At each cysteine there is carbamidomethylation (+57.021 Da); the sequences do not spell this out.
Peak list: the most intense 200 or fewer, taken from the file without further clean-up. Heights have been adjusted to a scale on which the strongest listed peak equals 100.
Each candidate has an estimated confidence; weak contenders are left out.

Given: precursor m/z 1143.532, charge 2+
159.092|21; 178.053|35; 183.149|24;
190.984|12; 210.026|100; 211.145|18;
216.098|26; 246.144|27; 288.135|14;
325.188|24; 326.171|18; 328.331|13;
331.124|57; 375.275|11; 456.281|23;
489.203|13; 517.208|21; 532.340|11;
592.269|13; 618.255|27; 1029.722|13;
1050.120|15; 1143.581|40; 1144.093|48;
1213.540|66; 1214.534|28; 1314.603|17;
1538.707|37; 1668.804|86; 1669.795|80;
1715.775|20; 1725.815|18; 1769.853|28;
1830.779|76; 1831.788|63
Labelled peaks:
1668.804  y(14)
1669.795  y(14) isotope
1830.779  b(15)
1831.788  b(15) isotope
331.124  b(3)
1769.853  y(15)
618.255  b(5)
246.144  y(2)
216.098  b(2)
183.149  internal PL-CO
325.188  internal PLN
456.281  y(4)
517.208  b(4)
159.092  immonium W
211.145  internal PL
326.171  internal DPL
288.135  internal WT
Shortlist: {"TNDWTPLEERNTEEDPLNI": 0.90}
Modified residues: none
Elemental formula: C97H148N26O38
Monoisotopic mass: 2285.0448 Da
Matched intensity: 55%
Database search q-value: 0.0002
Neutral mass: 2285.049 Da
Order not fixed by the main ion series: T1-N2, P6-D15, P16-L17, N18-I19

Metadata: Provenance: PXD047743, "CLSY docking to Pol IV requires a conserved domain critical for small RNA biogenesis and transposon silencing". The sample was prepared from Arabidopsis thaliana. Conditions of this sample: material: flowers, immunoprecipitated. Proteins were digested with trypsin. The peptides were measured on Q Exactive.